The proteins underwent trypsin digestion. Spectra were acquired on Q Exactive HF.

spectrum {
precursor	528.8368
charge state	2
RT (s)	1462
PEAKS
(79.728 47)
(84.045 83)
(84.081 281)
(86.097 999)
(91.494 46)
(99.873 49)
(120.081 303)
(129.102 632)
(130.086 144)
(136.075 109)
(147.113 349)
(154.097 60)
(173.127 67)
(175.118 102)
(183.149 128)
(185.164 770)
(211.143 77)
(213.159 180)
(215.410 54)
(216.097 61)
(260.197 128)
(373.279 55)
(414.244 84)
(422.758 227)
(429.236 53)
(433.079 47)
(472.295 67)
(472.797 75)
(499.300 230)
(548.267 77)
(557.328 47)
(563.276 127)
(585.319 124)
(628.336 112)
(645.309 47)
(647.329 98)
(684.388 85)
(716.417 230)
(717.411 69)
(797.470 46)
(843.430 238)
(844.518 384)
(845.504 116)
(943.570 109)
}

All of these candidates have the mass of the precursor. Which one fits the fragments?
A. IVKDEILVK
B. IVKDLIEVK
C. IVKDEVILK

C

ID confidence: 99%
Peak labels:
84.045 → E-18 immonium
84.081 → K-17 immonium
86.097 → L/I immonium
129.102 → y1-18
130.086 → y1-17
147.113 → y1
185.164 → a2
213.159 → b2
260.197 → y2
373.279 → y3
414.244 → y7-17(2+)
422.758 → y7(2+)
472.295 → y8(2+)
472.797 → y8(2+)+i
557.328 → a5
585.319 → b5
684.388 → b6
716.417 → y6
797.470 → b7
844.518 → y7
943.570 → y8